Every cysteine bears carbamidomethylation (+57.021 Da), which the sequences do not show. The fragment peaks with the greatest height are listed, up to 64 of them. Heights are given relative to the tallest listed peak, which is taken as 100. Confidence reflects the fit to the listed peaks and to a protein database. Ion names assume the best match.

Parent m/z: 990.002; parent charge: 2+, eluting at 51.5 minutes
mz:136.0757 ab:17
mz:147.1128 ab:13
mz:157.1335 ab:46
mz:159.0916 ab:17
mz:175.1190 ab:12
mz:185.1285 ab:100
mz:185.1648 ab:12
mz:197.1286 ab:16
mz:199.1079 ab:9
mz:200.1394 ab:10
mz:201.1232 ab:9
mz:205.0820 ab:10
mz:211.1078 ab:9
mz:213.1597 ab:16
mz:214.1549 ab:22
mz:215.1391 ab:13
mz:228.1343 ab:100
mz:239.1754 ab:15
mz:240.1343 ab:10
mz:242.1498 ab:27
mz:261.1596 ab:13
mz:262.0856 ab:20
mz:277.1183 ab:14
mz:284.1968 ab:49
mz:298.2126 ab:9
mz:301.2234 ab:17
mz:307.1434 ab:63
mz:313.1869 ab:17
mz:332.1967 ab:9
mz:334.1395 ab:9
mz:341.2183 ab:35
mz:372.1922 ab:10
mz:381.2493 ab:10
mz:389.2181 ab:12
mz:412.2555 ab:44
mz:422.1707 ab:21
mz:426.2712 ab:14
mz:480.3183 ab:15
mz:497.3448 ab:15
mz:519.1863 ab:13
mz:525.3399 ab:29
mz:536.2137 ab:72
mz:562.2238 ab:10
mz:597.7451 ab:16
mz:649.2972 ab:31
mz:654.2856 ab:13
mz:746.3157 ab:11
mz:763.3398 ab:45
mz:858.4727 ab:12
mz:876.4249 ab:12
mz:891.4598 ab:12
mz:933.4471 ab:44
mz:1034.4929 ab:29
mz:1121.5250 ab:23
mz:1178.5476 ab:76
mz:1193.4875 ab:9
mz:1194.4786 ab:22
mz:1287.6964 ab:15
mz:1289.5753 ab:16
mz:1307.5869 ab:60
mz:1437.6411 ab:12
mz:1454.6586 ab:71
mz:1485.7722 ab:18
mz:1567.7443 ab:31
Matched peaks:
  147.1128 y1+
  157.1335 a2+
  185.1285 b2+
  185.1648 internal-LV-CO
  200.1394 internal-VQ-CO
  213.1597 internal-LV
  214.1549 internal-QL-CO
  228.1343 internal-VQ
  242.1498 internal-QL
  261.1596 internal-LF
  277.1183 internal-FE
  284.1968 b3+
  307.1434 y2+
  334.1395 internal-FEG
  341.2183 internal-LVQ
  389.2181 internal-QLF
  412.2555 b4+
  422.1707 y3+
  497.3448 a5+
  519.1863 y4-NH3+
  525.3399 b5+
  536.2137 y4+
  649.2972 y5+
  746.3157 y6-NH3+
  763.3398 y6+
  858.4727 b8+
  876.4249 y7+
  933.4471 y8+
  1034.4929 y9+
  1121.5250 y10+
  1178.5476 y11+
  1289.5753 y12-H2O+
  1307.5869 y12+
  1437.6411 y13-NH3+
  1454.6586 y13+
  1567.7443 y14+
Leading candidate: ALVQLFEGSTGLNINDCK [confident, 99%]
PTMs: only the fixed ones
Calculated monoisotopic mass: 1977.9830 Da
Matched intensity: 76%
Cleavages seen: 16 of 17

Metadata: Sample conditions: organism: SEM1b microbial consortium (Ruminiclostridium thermocellum, Coprothermobacter proteolyticus, Methanothermobacter thermautotrophicus and others); material: cells from culture; medium: spruce cellulose medium; time: 23 h. Protein cleavage by trypsin. Instrument = Q Exactive; fragmentation = HCD.